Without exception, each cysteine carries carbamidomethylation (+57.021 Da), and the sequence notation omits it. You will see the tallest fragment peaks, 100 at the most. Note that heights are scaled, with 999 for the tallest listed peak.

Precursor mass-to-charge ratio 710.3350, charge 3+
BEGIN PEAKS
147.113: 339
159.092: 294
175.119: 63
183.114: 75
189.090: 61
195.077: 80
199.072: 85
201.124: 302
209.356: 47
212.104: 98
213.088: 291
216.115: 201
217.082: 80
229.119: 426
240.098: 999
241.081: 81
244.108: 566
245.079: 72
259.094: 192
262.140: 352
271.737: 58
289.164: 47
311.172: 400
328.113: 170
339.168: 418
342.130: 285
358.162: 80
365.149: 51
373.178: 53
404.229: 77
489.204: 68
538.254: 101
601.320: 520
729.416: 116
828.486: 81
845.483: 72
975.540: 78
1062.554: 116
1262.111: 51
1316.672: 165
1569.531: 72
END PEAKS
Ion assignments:
  147.113 y1
  262.140 y2
  601.320 y5
  729.416 y6
  828.486 y7
  1316.672 y11
  240.098 b2
  339.168 b3
  212.104 a2
  311.172 a3
  199.072 internal ES-H2O
  201.124 internal VE-CO
  213.088 internal PD
  217.082 internal ES
  229.119 internal VE
  241.081 internal EE-H2O
  245.079 internal DE
  259.094 internal EE
  342.130 internal EPD
  358.162 internal VEE
First choice: [Gln->pyro-Glu]-QQVEESEPDEFVKPLEDK - 0.99
PTMs: cyclisation to pyroglutamate on the N-terminus
Monoisotopic mass: 2127.9848 Da
Matched intensity: 69%
Cleavages seen: 8 of 17
Observed mass: 2127.983 Da

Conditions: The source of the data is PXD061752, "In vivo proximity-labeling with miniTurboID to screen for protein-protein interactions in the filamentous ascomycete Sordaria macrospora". The sample originates from Sordaria macrospora. Experimental condition: material: mycelium, biotin affinity-enriched proteins; medium: Biomalt maize medium. Enzyme used for proteolysis: trypsin. Mass spectrometer used: Q Exactive HF. Note that fragments of known charge are reported as if singly charged.